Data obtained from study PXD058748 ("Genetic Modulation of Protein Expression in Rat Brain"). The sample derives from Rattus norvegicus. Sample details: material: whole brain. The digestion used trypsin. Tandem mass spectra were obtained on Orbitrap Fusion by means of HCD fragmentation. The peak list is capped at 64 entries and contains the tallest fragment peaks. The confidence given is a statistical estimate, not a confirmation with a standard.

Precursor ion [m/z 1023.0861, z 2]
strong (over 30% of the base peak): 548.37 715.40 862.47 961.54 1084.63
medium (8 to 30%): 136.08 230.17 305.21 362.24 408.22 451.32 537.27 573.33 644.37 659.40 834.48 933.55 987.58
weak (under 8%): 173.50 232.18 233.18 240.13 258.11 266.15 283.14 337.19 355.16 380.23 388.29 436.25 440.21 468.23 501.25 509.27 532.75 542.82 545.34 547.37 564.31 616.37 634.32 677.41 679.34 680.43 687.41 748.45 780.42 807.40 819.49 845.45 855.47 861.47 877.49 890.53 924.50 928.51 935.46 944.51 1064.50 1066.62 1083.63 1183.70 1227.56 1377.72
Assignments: 451.32 is y1+ | 548.37 is y2+ | 677.41 is y3+ | 748.45 is y4+ | 819.49 is y5+ | 890.53 is y6+ | 987.58 is y7+ | 1084.63 is y8+ | 542.82 is y8++ | 1183.70 is y9+ | 362.24 is b1+ | 573.33 is b3+ | 644.37 is b4+ | 715.40 is b5+ | 862.47 is b6+ | 961.54 is b7+ | 659.40 is y3-H2O+ | 1066.62 is y8-H2O+ | 845.45 is b6-NH3+ | 944.51 is b7-NH3+ | 545.34 is a3+ | 616.37 is a4+ | 687.41 is a5+ | 834.48 is a6+ | 933.55 is a7+ | 240.13 is internal-PAA | 266.15 is internal-PPA | 283.14 is internal-PNA | 337.19 is internal-PPAA | 408.22 is internal-PPAAA | 440.21 is internal-PAAAE | 501.25 is internal-PNAAF | 537.27 is internal-PPAAAE | 305.21 is whole tag
Leading candidate: (tmtpro)-GPNAAFVPPAAAEPK(tmtpro) (high, 99%)
Molecular formula: C82[13C]14H151N19[15N]4O25; Mass error: -1.3 ppm; Backbone bonds with an ion: 13 of 14; Source protein: Proto-oncogene tyrosine-protein kinase Src (Src, Q9WUD9); Species: Rattus norvegicus; Precursor neutral mass: 2044.158 Da